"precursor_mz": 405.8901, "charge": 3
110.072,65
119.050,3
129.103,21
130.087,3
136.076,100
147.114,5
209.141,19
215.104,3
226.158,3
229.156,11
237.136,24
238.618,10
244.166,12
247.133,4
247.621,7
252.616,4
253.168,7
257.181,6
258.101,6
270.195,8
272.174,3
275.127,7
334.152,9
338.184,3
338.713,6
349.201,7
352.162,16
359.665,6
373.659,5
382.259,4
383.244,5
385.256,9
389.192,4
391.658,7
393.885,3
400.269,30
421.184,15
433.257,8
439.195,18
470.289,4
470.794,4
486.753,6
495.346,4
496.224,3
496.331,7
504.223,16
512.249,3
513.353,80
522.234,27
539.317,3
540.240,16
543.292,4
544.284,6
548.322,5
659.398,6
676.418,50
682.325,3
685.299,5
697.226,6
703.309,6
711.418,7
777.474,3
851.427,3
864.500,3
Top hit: DVNPNYIRPK (99%)
Calculated monoisotopic mass: 1214.6408 Da
Mass error: +6.3 ppm
Explained intensity: 55%
Backbone bonds with an ion: 6 of 9
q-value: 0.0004
Precursor neutral mass: 1214.648 Da
Peak annotations: 129.103 [y1-H2O], 130.087 [y1-NH3], 136.076 [immonium Y], 147.114 [y1], 215.104 [b2], 226.158 [y2-H2O], 244.166 [y2], 257.181 [y4++], 270.195 [int(IR)], 338.713 [y5++], 382.259 [y3-H2O], 383.244 [y3-NH3], 400.269 [y3], 433.257 [int(YIR)], 486.753 [b8++], 495.346 [y4-H2O], 496.331 [y4-NH3], 512.249 [a5], 513.353 [y4], 522.234 [b5-H2O], 540.240 [b5], 659.398 [y5-NH3], 676.418 [y5], 685.299 [b6-H2O], 703.309 [b6]

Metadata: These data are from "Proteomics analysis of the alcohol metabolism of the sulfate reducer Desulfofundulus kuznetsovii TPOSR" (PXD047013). Taxon: Desulfofundulus sp. TPOSR. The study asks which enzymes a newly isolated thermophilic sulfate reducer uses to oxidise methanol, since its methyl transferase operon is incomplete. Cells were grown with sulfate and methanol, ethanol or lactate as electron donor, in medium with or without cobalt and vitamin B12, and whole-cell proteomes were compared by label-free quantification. Conditions of this sample: strain: TPOSR (DSM 110707); genome: GCF_011393055.1; material: cells; time: mid-exponential phase. Proteins were digested with trypsin. Fragmentation: HCD; instrument: Orbitrap Exploris 480.